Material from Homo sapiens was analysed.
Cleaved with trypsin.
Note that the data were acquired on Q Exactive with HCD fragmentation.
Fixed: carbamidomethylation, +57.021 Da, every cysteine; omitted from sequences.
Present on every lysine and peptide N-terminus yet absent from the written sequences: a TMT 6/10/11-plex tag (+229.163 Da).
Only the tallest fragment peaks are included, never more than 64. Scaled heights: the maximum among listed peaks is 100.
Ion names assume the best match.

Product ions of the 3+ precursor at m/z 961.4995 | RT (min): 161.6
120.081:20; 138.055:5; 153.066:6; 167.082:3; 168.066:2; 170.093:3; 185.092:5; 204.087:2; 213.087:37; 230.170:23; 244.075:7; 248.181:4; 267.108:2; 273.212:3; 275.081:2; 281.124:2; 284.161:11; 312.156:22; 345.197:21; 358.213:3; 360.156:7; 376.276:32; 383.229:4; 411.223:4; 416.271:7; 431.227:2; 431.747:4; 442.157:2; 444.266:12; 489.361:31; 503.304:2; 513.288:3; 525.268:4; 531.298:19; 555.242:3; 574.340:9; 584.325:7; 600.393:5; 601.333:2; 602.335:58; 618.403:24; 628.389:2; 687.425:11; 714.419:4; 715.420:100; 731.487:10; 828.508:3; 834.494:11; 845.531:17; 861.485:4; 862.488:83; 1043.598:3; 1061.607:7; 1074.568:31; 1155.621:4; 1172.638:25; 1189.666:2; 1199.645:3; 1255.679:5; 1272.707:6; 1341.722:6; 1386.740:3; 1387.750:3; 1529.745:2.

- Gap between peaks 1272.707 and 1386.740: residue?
  It works out to 114.033, which fits asparagine (N) (residue mass 114.043).

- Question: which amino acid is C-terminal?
  Lysine (K)

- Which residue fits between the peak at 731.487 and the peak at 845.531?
  Observed 114.044, residue mass 114.043, matched to asparagine (N).

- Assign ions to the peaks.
  imm. F 120.081
int(PD-CO) 185.092
int(PD) 213.087
intact tag 230.170
int(NC) 275.081
int(PDV) 312.156
b1 345.197
int(LFP) 358.213
int(FPD) 360.156
y1 376.276
int(PDVV) 411.223
a2 416.271
b2 444.266
y2 489.361
a3 503.304
b3-H2O 513.288
int(PDVVN) 525.268
b3 531.298
a4 574.340
b4-H2O 584.325
y3-H2O 600.393
b4 602.335
y3 618.403
a5 687.425
b5 715.420
y4 731.487
y5-NH3 828.508
a6 834.494
y5 845.531
b6 862.488
y7-H2O 1043.598
y7 1061.607
b8 1074.568
b9-H2O 1155.621
y8-NH3 1172.638
y8 1189.666
b10 1272.707
b11 1386.740
b11 13C 1387.750
b12-NH3 1529.745

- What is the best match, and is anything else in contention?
  DVSALFPDVVNCM[+15.9949]QTDNLELK, highly likely, 90%